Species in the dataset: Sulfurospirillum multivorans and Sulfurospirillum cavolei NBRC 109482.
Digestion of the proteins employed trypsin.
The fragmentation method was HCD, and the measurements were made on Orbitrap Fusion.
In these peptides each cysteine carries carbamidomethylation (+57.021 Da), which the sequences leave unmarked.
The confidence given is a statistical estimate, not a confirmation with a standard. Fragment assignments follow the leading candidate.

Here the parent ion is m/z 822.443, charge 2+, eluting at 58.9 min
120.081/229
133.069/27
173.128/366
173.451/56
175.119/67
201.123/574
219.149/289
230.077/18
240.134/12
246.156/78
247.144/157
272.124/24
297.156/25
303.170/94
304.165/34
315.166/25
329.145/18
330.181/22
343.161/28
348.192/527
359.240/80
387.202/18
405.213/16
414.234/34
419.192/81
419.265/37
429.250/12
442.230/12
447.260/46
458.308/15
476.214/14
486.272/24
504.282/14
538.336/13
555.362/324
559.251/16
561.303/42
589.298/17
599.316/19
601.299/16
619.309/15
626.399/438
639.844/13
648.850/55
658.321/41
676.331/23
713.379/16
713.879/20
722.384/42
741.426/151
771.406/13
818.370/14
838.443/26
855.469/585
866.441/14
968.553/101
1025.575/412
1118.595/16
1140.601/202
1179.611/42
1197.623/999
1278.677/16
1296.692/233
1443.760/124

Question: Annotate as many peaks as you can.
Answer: 175.119 y1 +R | 246.156 y2 +A | 359.240 y3 +L | 458.308 y4 +V | 555.362 y5 +P | 626.399 y6 +A | 741.426 y7 +D | 855.469 y8 +N | 968.553 y9 +I | 1025.575 y10 +G | 1140.601 y11 +D | 1197.623 y12 +G | 599.316 y12²⁺ | 1296.692 y13 +V | 648.850 y13²⁺ | 1443.760 y14 +F | 722.384 y14²⁺ | 201.123 b2 +TV | 348.192 b3 +F | 447.260 b4 +V | 504.282 b5 +G | 619.309 b6 +D | 676.331 b7 +G | 538.336 y5-NH3 | 838.443 y8-NH3 | 1179.611 y12-H2O | 1278.677 y13-H2O | 639.844 y13-H2O²⁺ | 713.379 y14-H2O²⁺ | 330.181 b3-H2O | 429.250 b4-H2O | 486.272 b5-H2O | 601.299 b6-H2O | 658.321 b7-H2O | 771.406 b8-H2O | 173.128 a2 | 419.265 a4 | 219.149 internal VF-CO | 230.077 internal ND | 247.144 internal VF | 272.124 internal VGD | 304.165 internal FVG | 329.145 internal VGDG | 343.161 internal IND | 419.192 internal FVGD | 120.081 immonium F | 713.879 y14-H2O²⁺ 13C

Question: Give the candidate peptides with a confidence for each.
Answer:
  TVFVGDGINDAPVLAR | very high

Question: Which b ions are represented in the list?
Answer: b2, b3, b4, b5, b6 and b7.

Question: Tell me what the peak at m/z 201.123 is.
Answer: m/z 201.123 represents b2, namely the first 2 residues (TV), charge 1+.